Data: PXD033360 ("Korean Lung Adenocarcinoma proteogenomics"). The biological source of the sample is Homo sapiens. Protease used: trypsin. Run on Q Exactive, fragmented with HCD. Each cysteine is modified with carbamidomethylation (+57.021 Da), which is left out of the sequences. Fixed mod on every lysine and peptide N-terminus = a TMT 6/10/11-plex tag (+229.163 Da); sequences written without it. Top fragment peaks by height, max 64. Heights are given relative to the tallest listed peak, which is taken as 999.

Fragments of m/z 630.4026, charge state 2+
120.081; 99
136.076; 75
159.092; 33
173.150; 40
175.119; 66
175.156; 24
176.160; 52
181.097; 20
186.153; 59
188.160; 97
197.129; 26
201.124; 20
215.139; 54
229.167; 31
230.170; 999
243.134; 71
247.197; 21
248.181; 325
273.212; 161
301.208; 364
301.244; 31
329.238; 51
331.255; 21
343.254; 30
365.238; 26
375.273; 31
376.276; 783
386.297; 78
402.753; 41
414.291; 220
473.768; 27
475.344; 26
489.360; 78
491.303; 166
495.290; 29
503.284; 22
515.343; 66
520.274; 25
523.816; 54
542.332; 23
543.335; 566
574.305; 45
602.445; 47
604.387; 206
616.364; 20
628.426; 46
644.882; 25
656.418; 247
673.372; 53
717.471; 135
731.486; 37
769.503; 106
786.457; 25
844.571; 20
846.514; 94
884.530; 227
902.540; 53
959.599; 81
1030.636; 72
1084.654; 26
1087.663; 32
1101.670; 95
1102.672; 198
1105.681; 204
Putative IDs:
  AIELLDK, toss-up
  ALEILDK, long shot
I/L variants: identical fragment masses.
Observed mass: 1258.791 Da
Ion assignments for the leading candidate:
internal-IE-28	215.139
intact tag	230.170
internal-IE	243.134
a1	273.212
b1	301.208
y1	376.276
a2	386.297
b2	414.291
y2	491.303
a3	515.343
b3	543.335
y3	604.387
a4	628.426
b4	656.418
y4	717.471
b5	769.503
y5	846.514
b6	884.530
y6	959.599